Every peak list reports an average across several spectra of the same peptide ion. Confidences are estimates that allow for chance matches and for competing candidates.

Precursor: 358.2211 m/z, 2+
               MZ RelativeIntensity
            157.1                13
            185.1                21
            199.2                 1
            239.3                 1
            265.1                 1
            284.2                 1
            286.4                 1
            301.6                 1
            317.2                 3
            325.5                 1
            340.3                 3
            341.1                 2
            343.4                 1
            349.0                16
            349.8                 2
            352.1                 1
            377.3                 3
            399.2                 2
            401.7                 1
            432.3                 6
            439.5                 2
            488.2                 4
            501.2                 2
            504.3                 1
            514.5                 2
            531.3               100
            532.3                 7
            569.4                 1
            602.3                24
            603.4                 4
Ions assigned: 157.1 is a2+, 185.1 is b2+, 317.2 is y3+, 349.0 is parent-H2O++, 432.3 is y4+, 531.3 is y5+, 532.3 is y5+ M+1, 602.3 is y6+, 603.4 is y6+ M+1
Top candidate: IAVDVAK
Assignment confidence: firm
Intensity explained: 85%; Cleavages seen: 4 of 6; Source protein: Aspartokinase (hom3, O60163); Position in protein: 32-38

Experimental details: The biological material was derived from Schizosaccharomyces pombe. For these spectra the fragmentation method was CID. Fragment tolerance: 0.5 m/z.